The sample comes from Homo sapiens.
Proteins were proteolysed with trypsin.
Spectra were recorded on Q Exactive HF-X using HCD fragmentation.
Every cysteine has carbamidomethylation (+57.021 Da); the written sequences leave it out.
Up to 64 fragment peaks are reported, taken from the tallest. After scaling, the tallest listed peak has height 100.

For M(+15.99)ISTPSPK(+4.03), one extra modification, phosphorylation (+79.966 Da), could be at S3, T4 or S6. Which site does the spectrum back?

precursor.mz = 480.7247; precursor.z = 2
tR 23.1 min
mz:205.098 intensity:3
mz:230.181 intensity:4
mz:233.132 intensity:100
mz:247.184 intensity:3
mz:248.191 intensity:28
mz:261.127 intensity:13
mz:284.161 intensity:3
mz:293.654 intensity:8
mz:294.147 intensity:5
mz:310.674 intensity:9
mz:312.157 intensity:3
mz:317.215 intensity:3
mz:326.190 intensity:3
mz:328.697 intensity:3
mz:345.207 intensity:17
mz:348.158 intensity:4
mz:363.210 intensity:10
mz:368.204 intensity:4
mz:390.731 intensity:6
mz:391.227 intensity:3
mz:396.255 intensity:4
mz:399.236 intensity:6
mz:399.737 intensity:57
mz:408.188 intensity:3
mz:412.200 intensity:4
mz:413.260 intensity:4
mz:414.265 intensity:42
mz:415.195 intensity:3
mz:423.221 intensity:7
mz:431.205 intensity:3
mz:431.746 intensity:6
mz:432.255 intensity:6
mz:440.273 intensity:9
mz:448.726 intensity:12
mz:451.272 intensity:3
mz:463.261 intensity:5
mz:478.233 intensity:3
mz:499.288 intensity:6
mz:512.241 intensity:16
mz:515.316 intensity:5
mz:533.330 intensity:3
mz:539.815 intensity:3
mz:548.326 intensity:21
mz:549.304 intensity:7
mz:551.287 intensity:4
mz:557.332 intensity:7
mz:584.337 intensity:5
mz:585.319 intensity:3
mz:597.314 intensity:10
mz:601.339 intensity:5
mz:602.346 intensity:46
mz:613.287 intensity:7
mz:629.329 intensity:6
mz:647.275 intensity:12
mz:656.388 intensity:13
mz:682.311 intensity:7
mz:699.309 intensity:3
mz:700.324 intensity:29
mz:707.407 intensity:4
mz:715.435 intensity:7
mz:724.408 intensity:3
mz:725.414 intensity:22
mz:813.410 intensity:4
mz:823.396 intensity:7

y_3 at 415.195 and y_4 at 512.241 will fit S6 but will not fit T4. Judged by b_3 at 348.158, y_4 at 512.241 and y_5 at 613.287, the fit is to S6 and not to S3. The peptide is M(+15.99)ISTPS(+79.97)PK(+4.03), with the modification on S6.

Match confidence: almost certain
Fragment ions:
233.132	a_2
602.346	y_6-H3PO4
414.265	y_4-H3PO4
700.324	y_6
248.191	y_2
512.241	y_4
261.127	b_2
448.726	precursor-CH4SO^2
682.311	y_6-H2O
613.287	y_5
715.435	y_7-H3PO4
515.316	y_5-H3PO4
348.158	b_3
230.181	y_2-H2O
813.410	y_7
317.215	y_3-H3PO4
284.161	b_3-CH4SO
415.195	y_3